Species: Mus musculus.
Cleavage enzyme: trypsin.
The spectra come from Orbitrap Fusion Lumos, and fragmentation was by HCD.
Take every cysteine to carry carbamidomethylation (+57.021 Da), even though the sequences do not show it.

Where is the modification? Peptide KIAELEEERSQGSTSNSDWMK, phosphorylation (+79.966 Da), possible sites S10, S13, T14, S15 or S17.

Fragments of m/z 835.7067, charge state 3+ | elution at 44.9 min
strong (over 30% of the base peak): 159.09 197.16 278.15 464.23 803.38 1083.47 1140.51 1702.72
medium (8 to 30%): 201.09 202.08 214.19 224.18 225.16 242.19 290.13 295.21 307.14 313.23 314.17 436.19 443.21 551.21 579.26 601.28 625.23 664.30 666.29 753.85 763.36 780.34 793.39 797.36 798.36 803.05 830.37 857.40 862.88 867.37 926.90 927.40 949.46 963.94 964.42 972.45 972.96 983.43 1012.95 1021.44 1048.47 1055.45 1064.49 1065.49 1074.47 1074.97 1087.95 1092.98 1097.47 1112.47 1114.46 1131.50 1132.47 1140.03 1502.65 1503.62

Site: S10. Peptide: KIAELEEERS[Phospho]QGSTSNSDWMK. Compatible with y9+ at 1055.45 and y10+ at 1112.47: S10. Not compatible: S13. The ion evidence from y9+ at 1055.45 and y10+ at 1112.47 matches a modified S10 and not a modification on T14. Judged by y7+ at 867.37, y9+ at 1055.45 and y10+ at 1112.47, the fit is to S10 and not to S15.

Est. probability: 0.98
Fragment annotation:
159.09 → W immonium
1083.47 → y19-H3PO4++
278.15 → y2+
464.23 → y3+
927.40 → y16-H3PO4++ iso1
201.09 → internal AE
1132.47 → y19++
983.43 → y17-H3PO4++
224.18 → b2-H2O+
1065.49 → b19-H3PO4++
242.19 → b2+
1112.47 → y10+
1140.03 → y20-H3PO4++
972.45 → b18-H3PO4++
1021.44 → b18++
867.37 → y7+
803.05 → prec-H3PO4+++
1055.45 → y9+
314.17 → internal IAE
214.19 → a2+
290.13 → y4++
963.94 → b17++
579.26 → y4+
202.08 → internal SN
926.90 → y16-H3PO4++
780.34 → y6+
666.29 → y5+
225.16 → b2-NH3+
313.23 → b3+
295.21 → b3-H2O+
1087.95 → y18-H2O++